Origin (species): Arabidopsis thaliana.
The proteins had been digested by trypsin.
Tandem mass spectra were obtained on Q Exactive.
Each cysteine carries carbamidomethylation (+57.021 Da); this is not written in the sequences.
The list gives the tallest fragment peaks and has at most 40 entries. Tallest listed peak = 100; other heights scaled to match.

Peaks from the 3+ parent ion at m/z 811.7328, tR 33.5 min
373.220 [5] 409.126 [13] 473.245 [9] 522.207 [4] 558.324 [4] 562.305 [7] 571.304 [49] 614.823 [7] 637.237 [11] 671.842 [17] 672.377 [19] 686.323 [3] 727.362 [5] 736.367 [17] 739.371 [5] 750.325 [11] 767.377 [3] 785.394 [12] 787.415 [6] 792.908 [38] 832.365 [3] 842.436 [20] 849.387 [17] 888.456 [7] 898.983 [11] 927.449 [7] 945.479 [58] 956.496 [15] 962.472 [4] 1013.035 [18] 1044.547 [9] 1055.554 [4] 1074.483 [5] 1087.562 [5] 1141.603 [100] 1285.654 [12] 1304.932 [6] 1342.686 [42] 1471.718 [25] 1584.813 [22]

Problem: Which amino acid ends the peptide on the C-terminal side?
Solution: Arginine, symbol R.

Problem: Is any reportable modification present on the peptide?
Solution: Yes, it carries oxidation on M1 and oxidation on M3.

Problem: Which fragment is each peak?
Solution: y3 = 373.220; y6 = 672.377; y7 = 787.415; y8 = 888.456; y9 = 945.479; y9(2+) = 473.245; y10 = 1044.547; y11 = 1141.603; y11(2+) = 571.304; y12(2+) = 614.823; y13 = 1285.654; y14 = 1342.686; y14(2+) = 671.842; y15 = 1471.718; y15(2+) = 736.367; y16 = 1584.813; y16(2+) = 792.908; y17(2+) = 842.436; y18(2+) = 898.983; y19(2+) = 956.496; y20(2+) = 1013.035; b3 = 409.126; b4 = 522.207; b5 = 637.237; b6 = 750.325; b7 = 849.387; b8 = 962.472; y11-H2O(2+) = 562.305; y15-H2O(2+) = 727.362; b6-CH4SO = 686.323; b7-CH4SO = 785.394; b7-NH3 = 832.365; b9-NH3 = 1074.483

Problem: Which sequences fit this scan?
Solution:
1) M(+15.99)NM(+15.99)LDLVLEGGSPVGTDNGKTPR | 99%